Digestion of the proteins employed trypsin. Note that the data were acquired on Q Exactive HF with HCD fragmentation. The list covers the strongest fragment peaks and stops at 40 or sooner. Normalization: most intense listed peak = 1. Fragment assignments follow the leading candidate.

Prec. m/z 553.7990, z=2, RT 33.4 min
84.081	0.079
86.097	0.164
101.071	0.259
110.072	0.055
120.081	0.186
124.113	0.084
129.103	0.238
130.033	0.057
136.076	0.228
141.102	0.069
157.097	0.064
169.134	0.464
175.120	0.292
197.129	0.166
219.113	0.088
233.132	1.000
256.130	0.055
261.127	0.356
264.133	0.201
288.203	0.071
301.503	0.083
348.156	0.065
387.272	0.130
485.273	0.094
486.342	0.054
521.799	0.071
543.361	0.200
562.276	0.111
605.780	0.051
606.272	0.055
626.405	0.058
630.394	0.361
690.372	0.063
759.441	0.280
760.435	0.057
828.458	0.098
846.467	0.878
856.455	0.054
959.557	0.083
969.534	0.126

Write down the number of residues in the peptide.
It has 10 residues.

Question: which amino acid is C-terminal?
Arginine (R)

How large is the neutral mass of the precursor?
Mass (neutral) 1105.583 Da, computed as (m/z − 1.00728) × 2.

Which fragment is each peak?
y1 +R: 175.120
y2 +L: 288.203
y3 +V: 387.272
y4 +V: 486.342
y5 +G: 543.361
y6 +S: 630.394
y7 +E: 759.441
y8 +S: 846.467
y9 +L: 959.557
b2 +M[Oxidation]L: 261.127
b3 +S: 348.156
y8-H2O: 828.458
b2-CH4SO: 197.129
a2: 233.132
parent-CH4SO++: 521.799
GV-CO internal: 129.103
GV internal: 157.097
immonium L/I: 86.097

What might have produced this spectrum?
1. M[Oxidation]LSESGVVLR (99%)

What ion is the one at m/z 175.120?
The identity of the m/z 175.120 peak is y1: the last residue (R), charge 1+.